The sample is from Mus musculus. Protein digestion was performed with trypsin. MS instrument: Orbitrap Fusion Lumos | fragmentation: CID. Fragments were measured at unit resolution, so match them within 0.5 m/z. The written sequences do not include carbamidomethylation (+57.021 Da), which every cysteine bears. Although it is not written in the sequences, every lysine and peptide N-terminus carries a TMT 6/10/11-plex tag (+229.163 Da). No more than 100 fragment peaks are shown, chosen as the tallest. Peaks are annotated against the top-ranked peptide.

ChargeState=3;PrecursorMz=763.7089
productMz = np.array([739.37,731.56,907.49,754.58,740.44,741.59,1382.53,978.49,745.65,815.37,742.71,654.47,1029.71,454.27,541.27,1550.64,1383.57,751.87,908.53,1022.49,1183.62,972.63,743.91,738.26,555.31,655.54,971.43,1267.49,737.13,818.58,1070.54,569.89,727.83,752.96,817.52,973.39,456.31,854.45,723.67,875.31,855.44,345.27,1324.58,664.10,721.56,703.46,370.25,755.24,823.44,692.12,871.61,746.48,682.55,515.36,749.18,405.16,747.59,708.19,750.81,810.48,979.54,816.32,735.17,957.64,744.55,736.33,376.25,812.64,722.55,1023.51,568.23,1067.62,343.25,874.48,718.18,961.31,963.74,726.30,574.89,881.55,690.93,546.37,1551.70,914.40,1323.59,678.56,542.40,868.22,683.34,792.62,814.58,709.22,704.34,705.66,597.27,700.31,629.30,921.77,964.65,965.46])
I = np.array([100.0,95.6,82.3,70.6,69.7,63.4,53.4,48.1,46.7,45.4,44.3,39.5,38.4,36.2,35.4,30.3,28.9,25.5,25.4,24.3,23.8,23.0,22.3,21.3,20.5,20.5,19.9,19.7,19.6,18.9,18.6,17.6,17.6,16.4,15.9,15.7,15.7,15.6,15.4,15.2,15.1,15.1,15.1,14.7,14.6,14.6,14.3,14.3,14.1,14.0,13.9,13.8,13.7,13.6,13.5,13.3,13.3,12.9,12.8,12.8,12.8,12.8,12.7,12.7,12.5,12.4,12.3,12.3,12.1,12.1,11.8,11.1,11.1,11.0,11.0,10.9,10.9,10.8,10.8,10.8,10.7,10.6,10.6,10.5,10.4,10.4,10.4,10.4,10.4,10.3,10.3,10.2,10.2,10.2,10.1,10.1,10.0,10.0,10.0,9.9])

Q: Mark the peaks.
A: 345.27 [y3], 541.27 [y5], 739.37 [y7], 810.48 [y8], 907.49 [y9], 454.27 [y9(2+)], 1022.49 [y10], 738.26 [y13(2+)], 515.36 [b2], 629.30 [b3], 815.37 [b5], 978.49 [b6], 1267.49 [b8], 1382.53 [b9], 1550.64 [b11], 1029.71 [b16(2+)], 731.56 [b10-H2O(2+)], 542.40 [y5 13C], 816.32 [b5 13C], 908.53 [y9 13C], 979.54 [b6 13C], 1023.51 [y10 13C], 1383.57 [b9 13C], 1551.70 [b11 13C]

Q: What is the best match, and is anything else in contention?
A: WVNGEYCEDPAPTPVLGR (near certain, 99%)

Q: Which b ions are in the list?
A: b2, b3, b5, b6, b8, b9, b11 and b16.

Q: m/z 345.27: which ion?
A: The peak at m/z 345.27 comes from y3, that is, the last 3 residues (LGR), charge 1+.